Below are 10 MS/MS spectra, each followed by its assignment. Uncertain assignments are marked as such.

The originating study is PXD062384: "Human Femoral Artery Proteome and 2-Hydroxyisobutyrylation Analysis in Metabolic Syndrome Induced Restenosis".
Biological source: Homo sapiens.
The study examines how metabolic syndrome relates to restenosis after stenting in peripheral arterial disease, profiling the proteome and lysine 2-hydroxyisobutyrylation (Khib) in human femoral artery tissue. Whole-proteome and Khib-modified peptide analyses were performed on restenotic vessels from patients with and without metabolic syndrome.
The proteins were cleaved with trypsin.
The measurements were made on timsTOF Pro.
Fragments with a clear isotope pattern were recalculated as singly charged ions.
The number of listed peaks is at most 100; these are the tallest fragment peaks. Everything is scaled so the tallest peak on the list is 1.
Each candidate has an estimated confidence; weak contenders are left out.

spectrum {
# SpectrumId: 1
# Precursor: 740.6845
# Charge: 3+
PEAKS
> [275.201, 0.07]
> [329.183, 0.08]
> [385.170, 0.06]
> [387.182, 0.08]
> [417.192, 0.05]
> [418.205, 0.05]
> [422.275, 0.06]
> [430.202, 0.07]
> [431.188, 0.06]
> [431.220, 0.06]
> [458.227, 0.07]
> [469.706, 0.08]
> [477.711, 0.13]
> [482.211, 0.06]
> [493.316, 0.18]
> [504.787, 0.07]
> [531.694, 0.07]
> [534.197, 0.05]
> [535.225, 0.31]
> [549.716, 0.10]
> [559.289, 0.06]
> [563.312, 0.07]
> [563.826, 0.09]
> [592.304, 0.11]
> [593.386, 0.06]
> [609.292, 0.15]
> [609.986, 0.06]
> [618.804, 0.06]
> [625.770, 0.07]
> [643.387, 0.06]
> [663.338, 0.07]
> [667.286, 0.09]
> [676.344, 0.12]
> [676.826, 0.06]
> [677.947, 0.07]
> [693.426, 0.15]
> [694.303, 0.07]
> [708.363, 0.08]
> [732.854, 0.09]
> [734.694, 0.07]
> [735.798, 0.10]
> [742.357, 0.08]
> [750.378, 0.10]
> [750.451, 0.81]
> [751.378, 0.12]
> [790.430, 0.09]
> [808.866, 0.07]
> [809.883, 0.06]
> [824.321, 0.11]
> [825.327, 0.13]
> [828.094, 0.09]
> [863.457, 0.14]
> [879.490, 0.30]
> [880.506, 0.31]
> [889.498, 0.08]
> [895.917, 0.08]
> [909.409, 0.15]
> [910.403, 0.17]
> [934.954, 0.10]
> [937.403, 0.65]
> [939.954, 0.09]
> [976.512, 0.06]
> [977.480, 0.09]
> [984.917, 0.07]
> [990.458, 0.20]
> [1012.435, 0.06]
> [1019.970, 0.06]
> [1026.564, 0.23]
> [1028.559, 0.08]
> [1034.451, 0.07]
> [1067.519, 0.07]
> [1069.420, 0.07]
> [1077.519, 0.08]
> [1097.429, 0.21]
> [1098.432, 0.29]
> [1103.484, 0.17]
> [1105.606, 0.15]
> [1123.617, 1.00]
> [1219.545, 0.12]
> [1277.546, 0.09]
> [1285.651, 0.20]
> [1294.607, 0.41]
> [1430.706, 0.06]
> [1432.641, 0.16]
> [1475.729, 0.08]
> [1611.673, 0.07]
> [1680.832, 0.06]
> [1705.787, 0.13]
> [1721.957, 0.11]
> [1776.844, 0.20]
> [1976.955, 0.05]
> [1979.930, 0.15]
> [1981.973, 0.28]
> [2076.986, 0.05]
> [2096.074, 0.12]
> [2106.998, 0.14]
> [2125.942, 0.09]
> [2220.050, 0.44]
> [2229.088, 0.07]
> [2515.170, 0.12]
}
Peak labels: 329.18 (int GTVA), 422.28 (y3), 493.32 (y4), 504.79 (y9-H2O^2), 693.43 (y6), 734.69 (precursor-H2O^3), 735.80 (b12^2), 750.45 (y7), 824.32 (b7), 879.49 (y8), 909.41 (a8), 937.40 (b8), 1026.56 (y9), 1097.43 (b9), 1105.61 (y10-H2O), 1123.62 (y10), 1976.96 (y17), 2220.05 (precursor)
Best candidate: GWGPHC(cam)EIC(cam)PFQ(deam)GTVAFKK 99%
Modified residues: carbamidomethylation on C6, carbamidomethylation on C9 and deamidation on Q12; Error: +1.1 ppm; Matched intensity: 36%

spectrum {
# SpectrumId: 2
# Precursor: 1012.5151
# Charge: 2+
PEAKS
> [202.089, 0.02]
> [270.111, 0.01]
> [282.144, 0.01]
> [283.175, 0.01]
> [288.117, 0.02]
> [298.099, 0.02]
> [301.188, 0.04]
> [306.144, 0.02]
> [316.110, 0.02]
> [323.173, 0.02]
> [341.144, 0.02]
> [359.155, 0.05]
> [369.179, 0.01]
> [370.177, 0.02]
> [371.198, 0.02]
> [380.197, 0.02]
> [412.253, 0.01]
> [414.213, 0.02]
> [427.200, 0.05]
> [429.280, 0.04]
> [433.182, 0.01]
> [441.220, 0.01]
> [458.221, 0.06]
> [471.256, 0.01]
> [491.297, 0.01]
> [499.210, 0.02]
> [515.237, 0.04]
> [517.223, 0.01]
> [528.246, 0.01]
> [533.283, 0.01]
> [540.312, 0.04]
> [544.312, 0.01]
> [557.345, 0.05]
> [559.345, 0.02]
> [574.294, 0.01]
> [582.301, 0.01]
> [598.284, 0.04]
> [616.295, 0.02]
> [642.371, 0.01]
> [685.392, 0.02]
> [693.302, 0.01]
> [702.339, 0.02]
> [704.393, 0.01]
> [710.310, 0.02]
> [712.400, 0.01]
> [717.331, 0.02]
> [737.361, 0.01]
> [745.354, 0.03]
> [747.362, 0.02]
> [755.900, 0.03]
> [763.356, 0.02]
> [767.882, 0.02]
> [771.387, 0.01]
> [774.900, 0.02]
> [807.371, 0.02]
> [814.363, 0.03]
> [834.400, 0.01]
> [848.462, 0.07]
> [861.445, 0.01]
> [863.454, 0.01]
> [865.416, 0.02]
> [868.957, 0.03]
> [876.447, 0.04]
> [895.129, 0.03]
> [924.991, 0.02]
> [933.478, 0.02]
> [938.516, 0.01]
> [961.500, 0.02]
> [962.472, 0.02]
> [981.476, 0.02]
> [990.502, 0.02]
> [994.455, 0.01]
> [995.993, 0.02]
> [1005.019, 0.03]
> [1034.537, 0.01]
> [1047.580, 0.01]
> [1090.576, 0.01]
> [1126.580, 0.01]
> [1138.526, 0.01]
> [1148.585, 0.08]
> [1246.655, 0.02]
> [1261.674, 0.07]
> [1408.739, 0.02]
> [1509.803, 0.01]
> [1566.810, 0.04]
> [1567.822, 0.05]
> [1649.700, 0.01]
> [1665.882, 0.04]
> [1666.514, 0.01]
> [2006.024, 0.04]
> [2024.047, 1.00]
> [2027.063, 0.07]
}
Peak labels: 270.11 (b3-H2O), 283.18 (y3-H2O), 288.12 (b3), 301.19 (y3), 412.25 (y4-NH3), 429.28 (y4), 458.22 (b5), 540.31 (y5-NH3), 557.35 (y5), 685.39 (y6), 774.90 (y13-H2O^2), 868.96 (y15^2), 933.48 (y16^2), 1566.81 (y13), 1567.82 (y13 13C)
Best candidate: ASQ(deam)GISNYLAWFQQKPGK 85%
Modified residues: deamidation on Q3; Error: -0.3 ppm; Matched intensity: 15%

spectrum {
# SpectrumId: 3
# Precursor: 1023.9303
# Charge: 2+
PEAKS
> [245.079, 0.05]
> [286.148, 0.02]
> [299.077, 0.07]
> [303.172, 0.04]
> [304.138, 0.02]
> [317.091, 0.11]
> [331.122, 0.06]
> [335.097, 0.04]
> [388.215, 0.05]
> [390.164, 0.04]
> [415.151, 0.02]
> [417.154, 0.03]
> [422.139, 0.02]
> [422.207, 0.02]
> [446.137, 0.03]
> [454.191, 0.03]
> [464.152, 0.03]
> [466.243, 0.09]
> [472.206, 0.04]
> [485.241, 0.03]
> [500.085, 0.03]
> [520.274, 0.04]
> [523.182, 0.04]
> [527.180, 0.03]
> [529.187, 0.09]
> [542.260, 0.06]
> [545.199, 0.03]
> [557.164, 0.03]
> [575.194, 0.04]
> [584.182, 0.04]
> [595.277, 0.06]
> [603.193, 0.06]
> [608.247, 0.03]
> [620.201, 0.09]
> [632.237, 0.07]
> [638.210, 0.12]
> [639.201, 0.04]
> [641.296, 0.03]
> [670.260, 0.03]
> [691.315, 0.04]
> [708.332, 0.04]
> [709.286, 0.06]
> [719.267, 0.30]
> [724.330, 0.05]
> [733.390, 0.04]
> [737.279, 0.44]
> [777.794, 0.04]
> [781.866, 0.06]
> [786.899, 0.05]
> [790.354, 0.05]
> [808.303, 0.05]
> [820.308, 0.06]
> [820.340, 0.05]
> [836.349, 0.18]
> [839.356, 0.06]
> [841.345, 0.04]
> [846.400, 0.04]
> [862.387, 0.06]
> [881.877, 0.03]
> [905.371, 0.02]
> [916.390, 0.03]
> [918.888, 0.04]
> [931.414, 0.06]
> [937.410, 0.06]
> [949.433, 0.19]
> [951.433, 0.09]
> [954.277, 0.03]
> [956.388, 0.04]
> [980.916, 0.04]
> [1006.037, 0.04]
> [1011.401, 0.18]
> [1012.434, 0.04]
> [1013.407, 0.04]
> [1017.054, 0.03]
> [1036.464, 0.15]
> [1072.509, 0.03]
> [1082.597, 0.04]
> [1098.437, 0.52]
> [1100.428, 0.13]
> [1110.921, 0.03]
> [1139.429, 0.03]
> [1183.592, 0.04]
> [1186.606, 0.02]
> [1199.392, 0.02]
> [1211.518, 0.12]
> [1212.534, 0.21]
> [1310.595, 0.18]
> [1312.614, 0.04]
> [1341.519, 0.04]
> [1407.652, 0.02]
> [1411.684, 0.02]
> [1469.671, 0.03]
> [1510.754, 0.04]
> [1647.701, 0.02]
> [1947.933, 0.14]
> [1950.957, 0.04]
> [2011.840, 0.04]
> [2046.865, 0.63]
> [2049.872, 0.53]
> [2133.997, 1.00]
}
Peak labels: 286.15 (y2-NH3), 317.09 (b3-H2O), 422.14 (b4), 466.24 (y3), 620.20 (b6-H2O), 638.21 (b6), 709.29 (a7), 719.27 (b7-H2O), 724.33 (y5), 737.28 (b7), 836.35 (b8), 839.36 (y6), 931.41 (b9-H2O), 949.43 (b9), 1011.40 (y8), 1036.46 (b10), 1098.44 (y9), 1211.52 (y10), 1310.60 (y11), 2046.87 (precursor)
Best candidate: SSC(cam)SSEVVLSGDDEEYQR 99%
Modified residues: carbamidomethylation on C3; Error: -1.1 ppm; Matched intensity: 41%

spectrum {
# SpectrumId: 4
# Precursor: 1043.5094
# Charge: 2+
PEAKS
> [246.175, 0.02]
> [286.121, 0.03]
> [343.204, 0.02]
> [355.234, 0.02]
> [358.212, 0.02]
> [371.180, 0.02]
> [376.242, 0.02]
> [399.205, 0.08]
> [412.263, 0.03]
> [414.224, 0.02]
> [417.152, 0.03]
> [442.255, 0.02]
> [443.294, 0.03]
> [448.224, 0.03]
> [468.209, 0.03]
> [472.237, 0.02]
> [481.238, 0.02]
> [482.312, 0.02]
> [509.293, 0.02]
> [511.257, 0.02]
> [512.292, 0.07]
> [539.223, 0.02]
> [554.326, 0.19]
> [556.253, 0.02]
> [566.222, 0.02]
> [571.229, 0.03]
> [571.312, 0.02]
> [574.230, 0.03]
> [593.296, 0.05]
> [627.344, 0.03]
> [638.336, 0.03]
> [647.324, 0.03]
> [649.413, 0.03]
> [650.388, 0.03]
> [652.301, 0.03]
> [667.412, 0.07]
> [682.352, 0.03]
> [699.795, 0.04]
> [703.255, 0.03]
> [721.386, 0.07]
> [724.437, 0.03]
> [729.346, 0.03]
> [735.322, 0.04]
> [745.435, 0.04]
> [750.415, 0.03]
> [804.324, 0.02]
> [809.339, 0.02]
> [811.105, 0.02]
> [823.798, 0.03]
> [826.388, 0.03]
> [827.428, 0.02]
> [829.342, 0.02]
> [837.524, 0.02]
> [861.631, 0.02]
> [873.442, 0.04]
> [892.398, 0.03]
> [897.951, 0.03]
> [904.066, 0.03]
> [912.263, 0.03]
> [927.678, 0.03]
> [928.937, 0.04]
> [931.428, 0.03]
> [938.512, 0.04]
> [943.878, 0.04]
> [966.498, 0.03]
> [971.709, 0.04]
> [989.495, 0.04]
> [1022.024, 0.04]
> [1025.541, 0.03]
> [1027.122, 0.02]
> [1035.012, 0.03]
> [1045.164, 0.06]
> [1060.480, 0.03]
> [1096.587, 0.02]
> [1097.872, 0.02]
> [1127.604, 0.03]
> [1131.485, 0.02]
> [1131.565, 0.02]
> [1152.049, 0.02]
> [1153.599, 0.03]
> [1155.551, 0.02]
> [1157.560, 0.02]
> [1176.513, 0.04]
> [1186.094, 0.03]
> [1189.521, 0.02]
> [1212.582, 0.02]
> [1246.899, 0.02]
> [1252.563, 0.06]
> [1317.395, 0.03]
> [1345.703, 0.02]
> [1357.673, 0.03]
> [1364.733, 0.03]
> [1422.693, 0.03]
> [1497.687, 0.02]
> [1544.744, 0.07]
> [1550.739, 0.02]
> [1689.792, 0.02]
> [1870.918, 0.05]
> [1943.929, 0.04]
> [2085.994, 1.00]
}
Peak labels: 286.12 (b2), 399.21 (b3), 512.29 (b4), 729.35 (b6), 745.44 (y8), 1035.01 (precursor-NH3^2), 1153.60 (y12), 1357.67 (y14), 1943.93 (y19-NH3)
Best candidate: (+26)-VC(cam)LIGC(cam)GFSTGYGSAVNVAK 40%

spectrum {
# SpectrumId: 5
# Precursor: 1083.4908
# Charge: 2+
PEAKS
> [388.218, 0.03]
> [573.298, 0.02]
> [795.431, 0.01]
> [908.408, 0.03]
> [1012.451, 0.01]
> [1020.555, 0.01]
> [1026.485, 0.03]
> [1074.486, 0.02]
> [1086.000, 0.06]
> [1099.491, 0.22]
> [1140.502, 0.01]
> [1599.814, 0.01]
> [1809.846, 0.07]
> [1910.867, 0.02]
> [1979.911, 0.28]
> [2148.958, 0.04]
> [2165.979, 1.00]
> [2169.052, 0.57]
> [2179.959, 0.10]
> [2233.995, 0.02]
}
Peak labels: 388.22 (y4), 573.30 (y6), 1012.45 (b11), 1026.49 (y11), 1074.49 (precursor-H2O^2), 1140.50 (b13), 1809.85 (y20), 1979.91 (y22), 2165.98 (precursor)
Best candidate: GEP(ox)GP(ox)P(ox)GPAGFAGPP(ox)GADGQP(ox)GAK 15%; alternatively GEP(ox)GPP(ox)GP(ox)AGFAGPP(ox)GADGQP(ox)GAK 15%

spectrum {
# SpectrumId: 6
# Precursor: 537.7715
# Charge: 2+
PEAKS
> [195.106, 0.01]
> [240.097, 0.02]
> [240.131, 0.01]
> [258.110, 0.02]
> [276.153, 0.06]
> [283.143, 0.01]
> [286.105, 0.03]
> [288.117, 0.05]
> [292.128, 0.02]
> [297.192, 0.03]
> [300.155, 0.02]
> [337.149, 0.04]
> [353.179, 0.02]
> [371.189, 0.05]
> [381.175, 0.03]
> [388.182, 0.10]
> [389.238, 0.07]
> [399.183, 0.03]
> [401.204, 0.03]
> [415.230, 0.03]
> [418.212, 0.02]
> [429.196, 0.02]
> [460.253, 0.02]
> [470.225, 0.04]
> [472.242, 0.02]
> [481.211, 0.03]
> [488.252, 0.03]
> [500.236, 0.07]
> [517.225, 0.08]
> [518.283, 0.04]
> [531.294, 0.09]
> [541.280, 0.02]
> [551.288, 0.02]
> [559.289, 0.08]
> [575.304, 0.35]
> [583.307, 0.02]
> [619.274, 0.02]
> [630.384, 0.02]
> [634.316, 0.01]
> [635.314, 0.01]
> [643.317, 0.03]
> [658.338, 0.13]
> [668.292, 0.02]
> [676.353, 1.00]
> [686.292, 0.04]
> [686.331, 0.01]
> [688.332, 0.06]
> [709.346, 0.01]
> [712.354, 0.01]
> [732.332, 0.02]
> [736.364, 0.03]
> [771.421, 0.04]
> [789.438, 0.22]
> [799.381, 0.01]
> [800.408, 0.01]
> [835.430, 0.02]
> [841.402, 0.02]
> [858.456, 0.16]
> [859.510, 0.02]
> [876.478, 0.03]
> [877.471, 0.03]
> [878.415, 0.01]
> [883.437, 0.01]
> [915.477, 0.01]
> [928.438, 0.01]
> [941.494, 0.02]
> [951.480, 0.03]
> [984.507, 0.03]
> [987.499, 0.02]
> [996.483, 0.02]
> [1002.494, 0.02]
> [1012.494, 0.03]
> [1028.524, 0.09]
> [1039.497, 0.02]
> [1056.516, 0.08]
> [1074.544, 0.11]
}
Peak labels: 258.11 (a3), 276.15 (y2), 286.11 (b3), 288.12 (int TGE), 300.16 (int GEL), 381.18 (b4-H2O), 389.24 (y3), 399.18 (b4), 401.20 (int ITGE), 429.20 (int GELE), 472.24 (a5), 500.24 (b5), 518.28 (y4), 575.30 (y5), 658.34 (y6-H2O), 668.29 (b7-H2O), 676.35 (y6), 686.29 (b7), 771.42 (y7-H2O), 789.44 (y7), 799.38 (b8), 858.46 (y8), 928.44 (b9), 941.49 (y9-H2O)
Best candidate: DTS(-h2o)ITGELEK 75%; alternatively DT(-h2o)SITGELEK 10%

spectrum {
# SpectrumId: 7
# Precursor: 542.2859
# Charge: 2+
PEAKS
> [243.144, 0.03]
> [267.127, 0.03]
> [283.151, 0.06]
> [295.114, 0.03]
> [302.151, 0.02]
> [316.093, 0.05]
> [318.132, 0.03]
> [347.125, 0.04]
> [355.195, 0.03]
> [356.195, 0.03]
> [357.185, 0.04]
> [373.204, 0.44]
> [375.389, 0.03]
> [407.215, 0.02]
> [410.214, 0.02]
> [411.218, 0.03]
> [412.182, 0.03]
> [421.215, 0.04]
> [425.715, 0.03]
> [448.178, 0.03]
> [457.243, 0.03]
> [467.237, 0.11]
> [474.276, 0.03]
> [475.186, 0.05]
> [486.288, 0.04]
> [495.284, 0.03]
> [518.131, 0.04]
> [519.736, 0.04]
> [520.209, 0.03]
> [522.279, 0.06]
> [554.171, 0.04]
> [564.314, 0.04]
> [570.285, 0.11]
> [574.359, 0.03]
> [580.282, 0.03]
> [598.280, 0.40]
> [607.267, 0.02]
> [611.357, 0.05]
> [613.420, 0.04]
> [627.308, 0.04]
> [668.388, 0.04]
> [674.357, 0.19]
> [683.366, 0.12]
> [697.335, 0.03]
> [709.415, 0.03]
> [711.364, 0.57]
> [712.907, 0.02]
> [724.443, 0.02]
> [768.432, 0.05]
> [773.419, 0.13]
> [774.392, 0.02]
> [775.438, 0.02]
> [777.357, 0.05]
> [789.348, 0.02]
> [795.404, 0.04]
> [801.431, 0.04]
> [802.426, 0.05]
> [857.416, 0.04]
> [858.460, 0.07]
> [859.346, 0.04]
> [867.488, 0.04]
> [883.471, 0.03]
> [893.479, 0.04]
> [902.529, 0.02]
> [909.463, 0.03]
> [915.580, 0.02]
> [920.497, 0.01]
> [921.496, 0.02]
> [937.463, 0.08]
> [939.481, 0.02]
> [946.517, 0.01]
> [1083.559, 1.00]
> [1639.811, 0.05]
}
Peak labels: 283.15 (a2), 302.15 (int GML), 355.20 (y3-H2O), 373.20 (y3), 410.21 (b3), 467.24 (b4), 486.29 (y4), 570.29 (a5), 598.28 (b5), 674.36 (y6), 683.37 (a6), 711.36 (b6), 773.42 (y7), 909.46 (a8), 920.50 (y8), 937.46 (b8), 1083.56 (precursor)
Best candidate: (+26)-HFVGMLPEK 85%
Modified residues: an acetaldehyde adduct on the N-terminus; Error: -1.0 ppm; Matched intensity: 64%

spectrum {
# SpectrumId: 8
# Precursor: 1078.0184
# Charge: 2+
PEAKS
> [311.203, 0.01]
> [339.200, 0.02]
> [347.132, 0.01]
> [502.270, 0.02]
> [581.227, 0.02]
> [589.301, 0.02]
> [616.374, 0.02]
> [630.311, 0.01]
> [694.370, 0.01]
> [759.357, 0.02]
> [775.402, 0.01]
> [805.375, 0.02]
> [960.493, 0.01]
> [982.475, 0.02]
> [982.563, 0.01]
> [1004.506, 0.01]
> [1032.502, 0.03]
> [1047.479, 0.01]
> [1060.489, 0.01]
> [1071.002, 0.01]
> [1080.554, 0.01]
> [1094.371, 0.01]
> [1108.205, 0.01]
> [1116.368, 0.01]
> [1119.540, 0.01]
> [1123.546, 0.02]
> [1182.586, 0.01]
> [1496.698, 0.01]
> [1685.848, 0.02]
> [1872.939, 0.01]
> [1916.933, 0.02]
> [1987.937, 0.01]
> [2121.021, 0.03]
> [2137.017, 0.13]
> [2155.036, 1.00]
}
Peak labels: 339.20 (b4), 502.27 (b5), 589.30 (b6), 775.40 (y7), 805.38 (b8), 1004.51 (a10), 1032.50 (b10), 1119.54 (b11), 1123.55 (y10), 2155.04 (precursor)
Best candidate: PAGLYSSENISNFNNALESK 90%
Modified residues: none; Error: -0.3 ppm; Matched intensity: 72%

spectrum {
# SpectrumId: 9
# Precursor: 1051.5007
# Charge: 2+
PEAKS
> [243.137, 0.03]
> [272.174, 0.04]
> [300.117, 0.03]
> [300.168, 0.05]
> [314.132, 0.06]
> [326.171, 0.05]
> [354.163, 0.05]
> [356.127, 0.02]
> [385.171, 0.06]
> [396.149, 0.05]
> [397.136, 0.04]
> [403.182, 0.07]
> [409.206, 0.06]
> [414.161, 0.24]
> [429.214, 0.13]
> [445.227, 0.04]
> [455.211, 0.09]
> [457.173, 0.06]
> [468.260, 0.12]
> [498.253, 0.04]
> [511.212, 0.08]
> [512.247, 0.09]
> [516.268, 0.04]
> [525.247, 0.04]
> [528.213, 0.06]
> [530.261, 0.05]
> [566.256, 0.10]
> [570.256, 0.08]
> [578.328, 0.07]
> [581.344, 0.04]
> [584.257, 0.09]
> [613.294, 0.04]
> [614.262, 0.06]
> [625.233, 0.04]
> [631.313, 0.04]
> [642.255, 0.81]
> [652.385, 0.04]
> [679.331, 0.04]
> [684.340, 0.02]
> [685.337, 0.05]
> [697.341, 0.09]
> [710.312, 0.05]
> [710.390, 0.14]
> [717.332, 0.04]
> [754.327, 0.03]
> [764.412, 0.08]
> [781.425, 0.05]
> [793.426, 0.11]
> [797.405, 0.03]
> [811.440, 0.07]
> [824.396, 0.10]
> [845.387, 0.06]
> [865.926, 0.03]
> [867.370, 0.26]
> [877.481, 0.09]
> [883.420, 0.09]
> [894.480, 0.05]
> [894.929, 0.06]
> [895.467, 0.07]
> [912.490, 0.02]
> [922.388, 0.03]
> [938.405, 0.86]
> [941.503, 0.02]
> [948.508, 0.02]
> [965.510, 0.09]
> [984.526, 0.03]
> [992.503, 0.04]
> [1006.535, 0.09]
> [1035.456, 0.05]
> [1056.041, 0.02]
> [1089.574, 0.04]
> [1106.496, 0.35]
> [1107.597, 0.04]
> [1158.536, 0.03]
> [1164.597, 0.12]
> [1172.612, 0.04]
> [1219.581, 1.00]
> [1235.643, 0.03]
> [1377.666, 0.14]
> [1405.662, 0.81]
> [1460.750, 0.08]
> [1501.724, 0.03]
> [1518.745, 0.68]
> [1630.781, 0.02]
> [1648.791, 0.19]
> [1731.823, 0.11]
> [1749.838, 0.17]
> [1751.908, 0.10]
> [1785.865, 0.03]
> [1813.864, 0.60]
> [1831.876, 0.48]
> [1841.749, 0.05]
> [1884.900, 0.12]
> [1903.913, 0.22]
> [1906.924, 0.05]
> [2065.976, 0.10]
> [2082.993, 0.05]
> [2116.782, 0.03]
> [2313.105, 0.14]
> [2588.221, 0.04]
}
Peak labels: 272.17 (int LW-CO), 300.12 (int PSD), 300.17 (int LW), 354.16 (y3), 396.15 (b4-H2O), 397.14 (b4-NH3), 403.18 (int ETTA), 414.16 (b4), 429.21 (int WIE), 445.23 (int IETT), 455.21 (y4), 468.26 (int PALW), 511.21 (b5), 525.25 (int PMPQA), 528.21 (int PSDPM), 530.26 (int WIET), 578.33 (int PQAPAL), 581.34 (int PALWI), 584.26 (y5), 614.26 (a6), 625.23 (b6-NH3), 642.26 (b6), 679.33 (y6-H2O), 697.34 (y6), 710.39 (int PALWIE), 867.37 (b8), 883.42 (y7), 938.41 (b9), 1035.46 (b10), 1106.50 (b11), 1164.60 (y10), 1219.58 (b12), 1235.64 (y11), 1377.67 (a13), 1405.66 (b13), 1460.75 (y13), 1501.72 (b14-NH3), 1518.75 (b14), 1731.82 (b16-NH3), 1785.87 (y16-H2O), 1831.88 (b17-H2O), 1903.91 (b18-NH3)
Best candidate: NPSDPMPQAPALWIETTAY 99%
Modified residues: none; Error: +2.0 ppm; Matched intensity: 67%

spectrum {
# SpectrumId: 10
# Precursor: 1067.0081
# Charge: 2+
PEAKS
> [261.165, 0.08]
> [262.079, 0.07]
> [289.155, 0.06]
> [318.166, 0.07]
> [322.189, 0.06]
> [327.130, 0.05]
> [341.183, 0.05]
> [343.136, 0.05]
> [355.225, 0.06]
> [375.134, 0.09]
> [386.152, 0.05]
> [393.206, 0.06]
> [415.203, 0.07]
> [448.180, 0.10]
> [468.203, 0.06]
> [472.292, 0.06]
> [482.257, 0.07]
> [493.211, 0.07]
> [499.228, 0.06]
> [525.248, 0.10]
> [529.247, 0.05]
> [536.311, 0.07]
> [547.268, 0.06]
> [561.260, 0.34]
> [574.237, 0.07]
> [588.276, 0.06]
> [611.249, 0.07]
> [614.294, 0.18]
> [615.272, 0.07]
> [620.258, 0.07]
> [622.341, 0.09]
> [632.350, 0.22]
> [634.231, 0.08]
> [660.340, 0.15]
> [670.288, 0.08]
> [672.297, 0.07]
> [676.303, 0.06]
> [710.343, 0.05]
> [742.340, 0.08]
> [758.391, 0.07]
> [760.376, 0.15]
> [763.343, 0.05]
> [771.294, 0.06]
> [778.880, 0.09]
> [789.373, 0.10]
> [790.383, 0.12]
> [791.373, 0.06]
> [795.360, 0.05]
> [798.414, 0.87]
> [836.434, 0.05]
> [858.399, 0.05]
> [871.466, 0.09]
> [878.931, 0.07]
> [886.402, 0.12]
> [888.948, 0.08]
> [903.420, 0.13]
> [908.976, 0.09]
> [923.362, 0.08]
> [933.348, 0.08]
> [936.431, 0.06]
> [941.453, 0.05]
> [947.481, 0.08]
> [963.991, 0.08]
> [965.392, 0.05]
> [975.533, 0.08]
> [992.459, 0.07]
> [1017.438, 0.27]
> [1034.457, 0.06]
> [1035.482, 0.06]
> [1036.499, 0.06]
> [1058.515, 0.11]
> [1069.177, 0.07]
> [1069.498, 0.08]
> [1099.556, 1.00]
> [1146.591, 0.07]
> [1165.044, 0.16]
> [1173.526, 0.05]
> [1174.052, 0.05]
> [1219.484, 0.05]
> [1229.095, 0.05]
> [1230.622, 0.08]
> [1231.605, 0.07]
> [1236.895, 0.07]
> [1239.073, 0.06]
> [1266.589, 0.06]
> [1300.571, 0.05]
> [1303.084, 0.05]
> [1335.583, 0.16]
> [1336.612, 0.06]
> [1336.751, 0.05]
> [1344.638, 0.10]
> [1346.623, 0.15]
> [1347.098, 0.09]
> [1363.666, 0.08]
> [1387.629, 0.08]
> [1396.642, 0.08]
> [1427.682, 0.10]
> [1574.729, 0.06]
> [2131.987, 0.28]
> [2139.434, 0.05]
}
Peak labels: 468.20 (b4-H2O), 614.29 (b5), 676.30 (y5), 789.37 (y6), 886.40 (y7-NH3), 903.42 (y7), 992.46 (b17-H2O^2), 1017.44 (y8-NH3), 1034.46 (y8), 1099.56 (b10), 1219.48 (y10-NH3), 1344.64 (b12)
Best candidate: HFNSKLGLSDMNLYDHEL 55%